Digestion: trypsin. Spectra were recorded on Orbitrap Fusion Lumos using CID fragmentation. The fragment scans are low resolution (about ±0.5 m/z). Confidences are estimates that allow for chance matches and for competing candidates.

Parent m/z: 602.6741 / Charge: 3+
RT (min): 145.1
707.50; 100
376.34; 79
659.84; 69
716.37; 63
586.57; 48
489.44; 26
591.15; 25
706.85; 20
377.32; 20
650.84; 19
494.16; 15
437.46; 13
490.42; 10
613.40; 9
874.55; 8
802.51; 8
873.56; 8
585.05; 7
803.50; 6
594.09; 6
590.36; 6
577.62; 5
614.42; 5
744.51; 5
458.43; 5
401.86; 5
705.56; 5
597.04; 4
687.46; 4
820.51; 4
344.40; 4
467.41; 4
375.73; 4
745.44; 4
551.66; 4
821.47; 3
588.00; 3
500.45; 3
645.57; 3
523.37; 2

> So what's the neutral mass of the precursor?
With 1.00728 as the proton mass, (m/z − 1.00728) × 3 = 1805.000 Da.

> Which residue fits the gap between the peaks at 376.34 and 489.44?
A gap of 113.10 fits leucine or isoleucine (L/I), residue mass 113.08.

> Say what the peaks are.
  376.34 y1
  489.44 y2
  705.56 y4
  820.51 y5
  467.41 y6++
  500.45 b3
  613.40 b4
  744.51 b5
  873.56 b6
  437.46 b6++
  494.16 b7++
  716.37 b11++
  687.46 y4-H2O
  802.51 y5-H2O
  706.85 b11-H2O++
  377.32 y1 iso1
  490.42 y2 iso1
  614.42 b4 iso1

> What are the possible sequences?
(tmt)-QAAIMELDDTLK(tmt), 99%

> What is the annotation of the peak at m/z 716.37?
The peak at m/z 716.37 comes from b11++, that is, the first 11 residues (QAAIMELDDTL), charge 2+.